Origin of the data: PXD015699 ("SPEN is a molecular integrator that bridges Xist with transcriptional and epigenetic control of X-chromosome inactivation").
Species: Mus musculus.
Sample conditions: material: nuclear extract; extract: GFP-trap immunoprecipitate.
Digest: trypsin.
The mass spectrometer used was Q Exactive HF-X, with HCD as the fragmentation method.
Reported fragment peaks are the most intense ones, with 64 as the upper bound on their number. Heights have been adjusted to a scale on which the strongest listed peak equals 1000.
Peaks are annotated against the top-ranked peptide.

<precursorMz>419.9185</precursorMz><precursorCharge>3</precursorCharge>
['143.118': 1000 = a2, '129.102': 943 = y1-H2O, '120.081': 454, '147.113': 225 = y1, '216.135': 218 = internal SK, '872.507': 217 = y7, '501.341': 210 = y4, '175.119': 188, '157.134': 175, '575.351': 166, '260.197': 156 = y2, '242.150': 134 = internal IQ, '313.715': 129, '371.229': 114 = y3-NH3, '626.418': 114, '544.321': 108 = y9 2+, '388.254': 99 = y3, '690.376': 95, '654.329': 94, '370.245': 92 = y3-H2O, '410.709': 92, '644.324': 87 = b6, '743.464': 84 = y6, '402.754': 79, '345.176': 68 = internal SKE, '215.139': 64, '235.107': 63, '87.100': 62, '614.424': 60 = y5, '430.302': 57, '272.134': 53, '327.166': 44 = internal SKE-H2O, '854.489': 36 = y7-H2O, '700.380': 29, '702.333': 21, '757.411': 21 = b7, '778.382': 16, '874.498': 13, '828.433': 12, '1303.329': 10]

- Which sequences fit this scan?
  GLSKEEIIQLK (near certain)

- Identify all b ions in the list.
  b6 and b7.

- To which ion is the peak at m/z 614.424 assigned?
  m/z: 614.424 | Ion: y5 | Description: the last 5 residues (IIQLK), charge 1+

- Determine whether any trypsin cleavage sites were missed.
  Yes: after K4 (1 in all).

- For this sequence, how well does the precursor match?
  Expected m/z 419.9186; deviation -0.3 ppm.